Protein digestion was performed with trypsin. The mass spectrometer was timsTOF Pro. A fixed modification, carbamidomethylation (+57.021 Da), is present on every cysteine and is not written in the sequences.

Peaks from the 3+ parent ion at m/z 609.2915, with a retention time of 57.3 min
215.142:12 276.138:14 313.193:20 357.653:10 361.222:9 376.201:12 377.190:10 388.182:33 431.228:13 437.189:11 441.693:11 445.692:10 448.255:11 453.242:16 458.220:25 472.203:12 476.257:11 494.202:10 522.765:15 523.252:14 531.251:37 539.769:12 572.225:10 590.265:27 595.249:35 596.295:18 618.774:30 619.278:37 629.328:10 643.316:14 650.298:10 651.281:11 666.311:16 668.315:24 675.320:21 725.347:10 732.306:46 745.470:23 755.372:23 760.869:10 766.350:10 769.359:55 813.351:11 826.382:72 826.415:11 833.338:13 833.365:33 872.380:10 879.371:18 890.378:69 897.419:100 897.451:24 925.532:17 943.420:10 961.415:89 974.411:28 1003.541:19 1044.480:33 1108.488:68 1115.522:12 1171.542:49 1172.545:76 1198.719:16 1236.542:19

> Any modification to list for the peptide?
Yep: oxidation on M14.

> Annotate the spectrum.
494.202 = y4 | 595.249 = y5 +T | 732.306 = y6 +H | 833.365 = y7 +T | 890.378 = y8 +G | 445.692 = y8++ | 961.415 = y9 +A | 1108.488 = y10 +F | 590.265 = y11++ +A | 1236.542 = y12 +G | 618.774 = y12++ | 675.320 = y13++ +L | 826.382 = b16++ | 531.251 = y5-CH4SO | 668.315 = y6-CH4SO | 357.653 = y6-H2O++ | 769.359 = y7-CH4SO | 897.419 = y9-CH4SO | 472.203 = y9-H2O++ | 1044.480 = y10-CH4SO | 1115.522 = y11-CH4SO | 1172.545 = y12-CH4SO | 643.316 = y13-CH4SO++ | 666.311 = y13-H2O++ | 388.182 = b3-H2O | 629.328 = b6-H2O | 215.142 = a2 | 619.278 = y12++ 13C

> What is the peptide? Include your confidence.
ELYALGAFAGTHTM(+15.99)DGR
Reliability: confident

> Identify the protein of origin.
Biotinidase (LOC116066871, A0A8C9ZR97, Sander lucioperca), residues 413 to 429.

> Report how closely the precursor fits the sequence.
Calculated m/z: 609.2894; error: +3.4 ppm.